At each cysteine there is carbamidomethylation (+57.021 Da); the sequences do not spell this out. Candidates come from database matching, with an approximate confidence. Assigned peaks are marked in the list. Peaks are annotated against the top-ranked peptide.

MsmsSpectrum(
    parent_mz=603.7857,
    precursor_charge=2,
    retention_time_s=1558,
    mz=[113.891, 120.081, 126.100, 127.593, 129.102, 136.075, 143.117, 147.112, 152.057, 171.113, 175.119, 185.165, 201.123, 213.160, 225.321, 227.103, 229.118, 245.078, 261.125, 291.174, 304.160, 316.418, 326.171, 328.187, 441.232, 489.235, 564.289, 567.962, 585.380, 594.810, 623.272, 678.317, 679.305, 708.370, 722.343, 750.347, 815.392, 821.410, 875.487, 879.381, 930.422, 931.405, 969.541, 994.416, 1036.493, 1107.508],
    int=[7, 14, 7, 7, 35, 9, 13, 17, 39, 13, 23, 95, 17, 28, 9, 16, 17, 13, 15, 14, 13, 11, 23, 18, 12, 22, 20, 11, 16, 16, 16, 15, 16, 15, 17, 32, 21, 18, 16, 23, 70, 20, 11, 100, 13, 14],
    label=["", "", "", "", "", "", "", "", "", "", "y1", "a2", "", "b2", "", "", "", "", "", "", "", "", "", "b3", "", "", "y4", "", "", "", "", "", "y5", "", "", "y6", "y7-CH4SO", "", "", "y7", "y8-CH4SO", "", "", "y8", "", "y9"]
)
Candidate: VLDEADEM[+15.9949]LR
Probability correct: 0.99
PTMs: oxidation on M8
Monoisotopic mass: 1205.5598 Da
Precursor error: -2.4 ppm
Explained intensity: 47%
Bonds covered: 7 of 9
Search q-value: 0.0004
Precursor neutral mass: 1205.557 Da
Residues the ladder does not order: E7-L9

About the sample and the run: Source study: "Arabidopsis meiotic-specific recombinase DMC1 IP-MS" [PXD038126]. Derived from Arabidopsis thaliana. The protease here was trypsin. Instrument: Orbitrap Fusion Lumos, HCD.